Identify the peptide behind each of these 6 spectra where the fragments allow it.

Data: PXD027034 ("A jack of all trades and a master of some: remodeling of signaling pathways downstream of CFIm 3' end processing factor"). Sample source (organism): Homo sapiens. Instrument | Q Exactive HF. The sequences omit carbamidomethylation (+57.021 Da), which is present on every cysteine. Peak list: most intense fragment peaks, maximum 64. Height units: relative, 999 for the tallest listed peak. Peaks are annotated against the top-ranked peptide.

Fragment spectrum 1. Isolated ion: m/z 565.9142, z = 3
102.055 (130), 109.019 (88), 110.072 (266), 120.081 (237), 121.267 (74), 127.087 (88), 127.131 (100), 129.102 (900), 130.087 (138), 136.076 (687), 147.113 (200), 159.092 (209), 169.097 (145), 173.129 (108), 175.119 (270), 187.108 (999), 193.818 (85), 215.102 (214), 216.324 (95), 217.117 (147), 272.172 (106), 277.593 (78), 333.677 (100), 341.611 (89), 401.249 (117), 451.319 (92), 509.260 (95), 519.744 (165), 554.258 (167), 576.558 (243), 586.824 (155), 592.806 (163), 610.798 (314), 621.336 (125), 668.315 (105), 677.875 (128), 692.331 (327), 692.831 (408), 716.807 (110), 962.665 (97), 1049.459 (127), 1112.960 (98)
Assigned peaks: no assignments
Best candidate: no peptide assigned

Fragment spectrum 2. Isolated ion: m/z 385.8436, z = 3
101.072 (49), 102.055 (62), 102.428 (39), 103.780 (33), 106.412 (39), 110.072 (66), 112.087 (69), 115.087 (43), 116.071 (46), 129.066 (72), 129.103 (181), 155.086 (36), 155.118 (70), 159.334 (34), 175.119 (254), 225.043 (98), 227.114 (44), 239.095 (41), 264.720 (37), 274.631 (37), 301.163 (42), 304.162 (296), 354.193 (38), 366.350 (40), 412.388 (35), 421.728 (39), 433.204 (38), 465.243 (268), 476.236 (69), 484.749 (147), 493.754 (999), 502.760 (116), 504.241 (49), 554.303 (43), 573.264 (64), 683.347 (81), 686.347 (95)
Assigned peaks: y1 at 175.119; y2 at 304.162; y3 at 433.204; y4 at 504.241; b2 at 129.066; y5-H3PO4 at 573.264; y6-H3PO4 at 686.347; y7-H3PO4++ at 421.728; y8-H3PO4++ at 465.243; y9-H3PO4++ at 493.754; b4-H2O at 354.193; b6-H3PO4 at 554.303; a2 at 101.072; GSR internal at 301.163; imm(E) at 102.055; imm(R-NH3) at 112.087
Best candidate: AGSRLS[+79.9663]AEER
Conf.: 0.90
Lower-ranked matches: AGS[+79.9663]RLSAEER 0.05

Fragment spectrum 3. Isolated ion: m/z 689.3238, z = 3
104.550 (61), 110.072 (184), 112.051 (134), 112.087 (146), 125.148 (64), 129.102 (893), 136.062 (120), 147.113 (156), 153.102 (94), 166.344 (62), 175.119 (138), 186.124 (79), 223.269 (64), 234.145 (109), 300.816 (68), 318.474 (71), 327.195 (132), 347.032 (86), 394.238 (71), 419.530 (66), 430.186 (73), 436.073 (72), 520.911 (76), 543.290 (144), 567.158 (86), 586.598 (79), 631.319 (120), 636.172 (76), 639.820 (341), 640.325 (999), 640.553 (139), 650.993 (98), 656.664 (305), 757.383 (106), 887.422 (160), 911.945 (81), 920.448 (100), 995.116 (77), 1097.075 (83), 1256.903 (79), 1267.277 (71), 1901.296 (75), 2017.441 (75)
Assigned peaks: no assignments
Best candidate: no peptide assigned

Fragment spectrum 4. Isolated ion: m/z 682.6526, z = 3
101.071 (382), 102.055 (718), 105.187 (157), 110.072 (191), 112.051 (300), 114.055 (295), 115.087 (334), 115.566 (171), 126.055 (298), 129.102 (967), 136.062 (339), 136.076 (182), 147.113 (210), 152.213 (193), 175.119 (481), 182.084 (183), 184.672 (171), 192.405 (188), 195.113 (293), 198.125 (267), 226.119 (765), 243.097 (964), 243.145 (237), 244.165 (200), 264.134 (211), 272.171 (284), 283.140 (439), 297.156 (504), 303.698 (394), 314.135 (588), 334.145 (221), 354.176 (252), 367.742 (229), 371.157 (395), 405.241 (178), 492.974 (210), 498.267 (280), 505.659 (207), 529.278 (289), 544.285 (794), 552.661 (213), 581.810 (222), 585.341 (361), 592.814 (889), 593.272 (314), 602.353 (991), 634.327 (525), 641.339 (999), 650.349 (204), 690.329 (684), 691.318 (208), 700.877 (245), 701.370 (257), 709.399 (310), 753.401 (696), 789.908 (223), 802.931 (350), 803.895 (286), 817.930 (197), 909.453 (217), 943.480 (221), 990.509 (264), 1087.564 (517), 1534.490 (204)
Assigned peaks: y1 at 147.113; y6 at 753.401; y10++ at 593.272; y12++ at 690.329; b1 at 114.055; b2 at 243.097; b3 at 314.135; b4 at 371.157; y1-H2O at 129.102; y9-H3PO4 at 990.509; y10-H3PO4 at 1087.564; y10-H3PO4++ at 544.285; y11-H3PO4++ at 592.814; y12-H3PO4++ at 641.339; y16-H3PO4++ at 817.930; AGP internal at 226.119; GPQ internal at 283.140; PQA internal at 297.156; AGPQ internal at 354.176; imm(Q) at 101.071; imm(E) at 102.055; imm(H) at 110.072
Best candidate: [+42.0106]-AEAGPQAPPPPGT[+79.9663]PSRHEK
Conf.: 0.98
Lower-ranked matches: none

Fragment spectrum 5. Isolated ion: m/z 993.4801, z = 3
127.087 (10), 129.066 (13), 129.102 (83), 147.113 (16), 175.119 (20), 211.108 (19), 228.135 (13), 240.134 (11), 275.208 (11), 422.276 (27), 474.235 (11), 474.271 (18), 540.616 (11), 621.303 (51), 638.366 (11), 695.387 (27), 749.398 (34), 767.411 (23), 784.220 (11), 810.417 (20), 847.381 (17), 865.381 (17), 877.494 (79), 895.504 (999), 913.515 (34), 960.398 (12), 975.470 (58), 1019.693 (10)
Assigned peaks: no assignments
Best candidate: not identified

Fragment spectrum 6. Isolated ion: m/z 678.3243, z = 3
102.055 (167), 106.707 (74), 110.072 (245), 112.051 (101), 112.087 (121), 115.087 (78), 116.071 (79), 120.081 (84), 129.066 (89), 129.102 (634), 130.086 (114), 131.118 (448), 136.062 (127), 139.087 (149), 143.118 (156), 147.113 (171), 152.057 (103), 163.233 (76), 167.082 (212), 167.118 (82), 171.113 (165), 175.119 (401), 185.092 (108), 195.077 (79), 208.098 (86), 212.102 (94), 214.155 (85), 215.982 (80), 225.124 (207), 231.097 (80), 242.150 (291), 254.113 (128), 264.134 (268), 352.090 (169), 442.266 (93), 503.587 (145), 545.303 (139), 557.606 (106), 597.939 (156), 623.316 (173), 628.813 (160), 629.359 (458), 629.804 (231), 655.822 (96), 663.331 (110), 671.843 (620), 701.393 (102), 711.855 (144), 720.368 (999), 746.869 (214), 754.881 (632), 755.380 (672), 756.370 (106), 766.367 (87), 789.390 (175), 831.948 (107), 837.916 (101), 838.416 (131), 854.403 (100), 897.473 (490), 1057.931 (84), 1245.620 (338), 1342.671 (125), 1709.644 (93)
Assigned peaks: no assignments
Best candidate: unassigned